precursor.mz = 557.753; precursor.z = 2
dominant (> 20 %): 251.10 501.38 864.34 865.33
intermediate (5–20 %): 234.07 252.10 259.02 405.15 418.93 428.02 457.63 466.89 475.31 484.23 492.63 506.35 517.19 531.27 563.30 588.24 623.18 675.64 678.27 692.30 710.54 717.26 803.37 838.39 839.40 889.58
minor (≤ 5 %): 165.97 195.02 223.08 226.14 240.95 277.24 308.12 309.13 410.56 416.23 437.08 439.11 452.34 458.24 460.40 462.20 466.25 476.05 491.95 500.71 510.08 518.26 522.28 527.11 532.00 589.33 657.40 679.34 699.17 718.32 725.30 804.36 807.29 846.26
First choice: IHGEDASKEE [0.99]
Modifications: none | Formula: C45H71N13O20 | Calculated mass: 1113.4938 Da | Backbone bonds with an ion: 9 of 9 | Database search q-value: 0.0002 | Protein match: Endoplasmic reticulum chaperone BiP (bip1, P36604) | Location: 612-621 | Measured neutral mass: 1113.491 Da
Interpreted peaks: 501.38 is y9++, 864.34 is y8, 251.10 is b2, 865.33 is y8 M+1, 234.07 is b2-NH3, 484.23 is b9++, 259.02 is y2-H2O, 838.39 is b8, 475.31 is b9-H2O++ or y4-NH3, 563.30 is y5, 623.18 is b6, 678.27 is y6, 692.30 is b7-H2O, 839.40 is b8 M+1, 405.15 is y3, 308.12 is b3, 807.29 is y7, 223.08 is a2, 277.24 is y2, 846.26 is y8-H2O, 679.34 is y6 M+1

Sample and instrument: Taxonomy: Schizosaccharomyces pombe OY26. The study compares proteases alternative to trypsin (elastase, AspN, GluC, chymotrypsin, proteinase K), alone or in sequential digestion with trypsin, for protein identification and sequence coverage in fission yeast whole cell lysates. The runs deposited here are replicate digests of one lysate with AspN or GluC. Experimental condition: strain: oy26; material: whole cell lysate; extract: in-gel digest with GluC. Proteolytic enzyme: Glu-C. MS2 spectra: CID, acquired on LTQ Orbitrap Elite. Fragment tolerance: 0.5 m/z.